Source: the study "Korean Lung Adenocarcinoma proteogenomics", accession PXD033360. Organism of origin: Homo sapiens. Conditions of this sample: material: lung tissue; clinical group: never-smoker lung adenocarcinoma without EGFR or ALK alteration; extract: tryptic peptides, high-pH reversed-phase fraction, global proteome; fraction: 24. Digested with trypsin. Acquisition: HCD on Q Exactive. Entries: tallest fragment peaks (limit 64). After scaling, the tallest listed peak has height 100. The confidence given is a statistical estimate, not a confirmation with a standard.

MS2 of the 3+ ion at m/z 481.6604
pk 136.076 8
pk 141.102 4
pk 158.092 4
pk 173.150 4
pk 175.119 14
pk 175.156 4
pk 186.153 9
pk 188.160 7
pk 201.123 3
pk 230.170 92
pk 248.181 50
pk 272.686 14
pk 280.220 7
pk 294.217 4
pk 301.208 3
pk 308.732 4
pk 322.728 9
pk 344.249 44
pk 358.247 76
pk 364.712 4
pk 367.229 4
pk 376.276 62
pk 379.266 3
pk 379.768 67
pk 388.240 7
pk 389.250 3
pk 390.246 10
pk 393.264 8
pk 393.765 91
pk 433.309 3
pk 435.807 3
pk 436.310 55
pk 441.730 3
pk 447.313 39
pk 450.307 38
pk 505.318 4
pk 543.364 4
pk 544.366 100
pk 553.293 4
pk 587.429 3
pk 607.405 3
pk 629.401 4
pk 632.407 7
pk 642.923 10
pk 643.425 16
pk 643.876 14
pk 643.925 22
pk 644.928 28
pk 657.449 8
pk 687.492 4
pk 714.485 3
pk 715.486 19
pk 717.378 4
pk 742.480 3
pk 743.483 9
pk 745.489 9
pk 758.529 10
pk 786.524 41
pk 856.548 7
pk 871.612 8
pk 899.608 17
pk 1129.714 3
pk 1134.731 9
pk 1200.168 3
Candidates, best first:
* (tmt)-K(tmt)GAAIPAK(tmt) - very strong, 99%
Modified residues: a TMT 6/10/11-plex tag on the N-terminus, a TMT 6/10/11-plex tag on K1 and a TMT 6/10/11-plex tag on K8; Molecular formula: C58[13C]12H122N13[15N]3O15; Theoretical neutral mass: 1441.9589 Da; Intensity explained: 57%; Backbone bonds with an ion: 7 of 7; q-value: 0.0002; Protein match: Nucleolin (NCL, P19338); Position in protein: 125-132; Order not shown by the fragments: none
Annotation: 230.170 = whole tag; 272.686 = y3²⁺; 294.217 = b1²⁺; 322.728 = b2²⁺; 358.247 = b3²⁺; 376.276 = y1; 393.765 = b4²⁺; 447.313 = y2; 450.307 = b5²⁺; 544.366 = y3; 587.429 = b1; 657.449 = y4; 687.492 = a3; 715.486 = b3; 758.529 = a4; 786.524 = b4; 856.548 = y7; 871.612 = a5; 899.608 = b5